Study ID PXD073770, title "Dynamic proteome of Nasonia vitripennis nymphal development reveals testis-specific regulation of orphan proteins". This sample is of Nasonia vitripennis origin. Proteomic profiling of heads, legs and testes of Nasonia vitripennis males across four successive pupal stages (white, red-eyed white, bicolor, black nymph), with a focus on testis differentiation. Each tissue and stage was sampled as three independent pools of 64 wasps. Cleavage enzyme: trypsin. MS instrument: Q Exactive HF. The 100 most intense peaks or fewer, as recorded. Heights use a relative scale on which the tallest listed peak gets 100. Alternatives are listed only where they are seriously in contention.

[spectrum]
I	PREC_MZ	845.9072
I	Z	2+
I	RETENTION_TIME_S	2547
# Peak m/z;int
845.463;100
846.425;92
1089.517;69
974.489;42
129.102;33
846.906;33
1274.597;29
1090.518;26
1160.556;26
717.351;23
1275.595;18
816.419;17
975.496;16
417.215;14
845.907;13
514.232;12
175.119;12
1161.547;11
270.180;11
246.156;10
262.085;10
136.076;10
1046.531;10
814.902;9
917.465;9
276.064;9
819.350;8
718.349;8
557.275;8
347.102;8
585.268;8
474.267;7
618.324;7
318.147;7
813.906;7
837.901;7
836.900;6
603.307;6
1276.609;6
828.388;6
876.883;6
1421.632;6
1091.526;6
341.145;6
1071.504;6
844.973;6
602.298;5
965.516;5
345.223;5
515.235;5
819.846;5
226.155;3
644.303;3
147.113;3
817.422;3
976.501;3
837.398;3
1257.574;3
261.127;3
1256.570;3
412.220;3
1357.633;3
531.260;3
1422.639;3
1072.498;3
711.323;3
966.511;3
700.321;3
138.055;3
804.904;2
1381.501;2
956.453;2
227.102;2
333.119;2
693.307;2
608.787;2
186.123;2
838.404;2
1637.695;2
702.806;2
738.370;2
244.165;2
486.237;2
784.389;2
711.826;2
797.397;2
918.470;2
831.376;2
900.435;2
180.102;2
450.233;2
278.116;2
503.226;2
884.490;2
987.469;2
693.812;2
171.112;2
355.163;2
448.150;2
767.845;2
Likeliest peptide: VGIM(ox)NADGTVNEEVAR
P(correct): 0.99
Next best: none in contention
PTMs: oxidation on M4; Calculated mass: 1689.7992 Da; Error: +0.4 ppm; Backbone bonds with an ion: 13 of 15; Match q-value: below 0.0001
Matched peaks: a2 129.10, GI internal 171.11, y1 175.12, y2 246.16, IM(ox) internal 261.13, M(ox)N internal 262.09, b3 270.18, GIM(ox) internal 318.15, y3 345.22, b4 417.22, M(ox)NAD internal 448.15, y8-H2O(2+) 450.23, y4 474.27, b5-NH3 514.23, b5-NH3 13C 515.24, b5 531.26, b6-NH3 585.27, b6 602.30, y5 603.31, y6-NH3 700.32, y13-NH3(2+) 702.81, y13(2+) 711.32, y13(2+) 13C 711.83, y6 717.35, y6 13C 718.35, precursor-CH4SO(2+) 813.91, y7 816.42, y7 13C 817.42, precursor-H2O(2+) 836.90, precursor-H2O(2+) 13C 837.40, precursor(2+) 845.91, y8-NH3 900.44, y8 917.47, y8 13C 918.47, b10-H2O 956.45, y9 974.49, y9 13C 975.50, y9 13C2 976.50, y10-H2O 1071.50, y10 1089.52, y10 13C 1090.52, y10 13C2 1091.53, y11 1160.56, y12-NH3 1257.57, y12 1274.60, y12 13C 1275.60, y12 13C2 1276.61, y13-CH4SO 1357.63, y13 1421.63, y13 13C 1422.64